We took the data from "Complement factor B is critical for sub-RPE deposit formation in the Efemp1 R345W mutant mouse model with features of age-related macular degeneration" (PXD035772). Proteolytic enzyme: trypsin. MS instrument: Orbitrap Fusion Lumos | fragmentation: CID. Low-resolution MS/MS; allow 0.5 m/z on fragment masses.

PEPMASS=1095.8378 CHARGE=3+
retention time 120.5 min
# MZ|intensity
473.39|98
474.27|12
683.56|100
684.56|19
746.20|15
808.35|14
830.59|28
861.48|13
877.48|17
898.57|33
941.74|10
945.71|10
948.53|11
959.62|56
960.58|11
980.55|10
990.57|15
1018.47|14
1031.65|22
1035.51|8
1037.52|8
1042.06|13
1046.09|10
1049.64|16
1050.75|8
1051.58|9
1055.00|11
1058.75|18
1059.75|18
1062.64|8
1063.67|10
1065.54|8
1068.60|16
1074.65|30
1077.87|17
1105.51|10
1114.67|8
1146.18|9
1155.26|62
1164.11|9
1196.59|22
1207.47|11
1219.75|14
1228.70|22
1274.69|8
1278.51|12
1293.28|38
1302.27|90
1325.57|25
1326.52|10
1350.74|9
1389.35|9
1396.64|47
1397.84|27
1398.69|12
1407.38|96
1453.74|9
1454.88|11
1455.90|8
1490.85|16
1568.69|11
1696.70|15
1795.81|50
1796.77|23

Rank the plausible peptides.
(tmt)-EEEEDSTM(ox)EAGDQVSEDTVEM(ox)PLPK(tmt) - 99%

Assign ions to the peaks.
683.56 → y4
473.39 → y2
1407.38 → b23(2+)
1302.27 → b21(2+)
1155.26 → b19-H2O(2+)
959.62 → y6
1795.81 → b14
1396.64 → b10
1293.28 → b21-H2O(2+)
898.57 → b14(2+)
830.59 → y5
1397.84 → b10+i
1325.57 → b9
1796.77 → b14+i
1196.59 → b8
1228.70 → b20(2+)
684.56 → y4+i
1058.75 → y7
1049.64 → b7
1490.85 → y11
746.20 → y11(2+)
1696.70 → b13
1219.75 → b20-H2O(2+)
861.48 → b5
474.27 → y2+i
1055.00 → b17-H2O(2+)
948.53 → b6
960.58 → y6+i
1568.69 → b12
1326.52 → b9+i
1105.51 → b18-H2O(2+)
945.71 → y15(2+)
1350.74 → b22(2+)
1164.11 → b19(2+)
1453.74 → b11
1050.75 → b7+i
1274.69 → y9
1114.67 → b18(2+)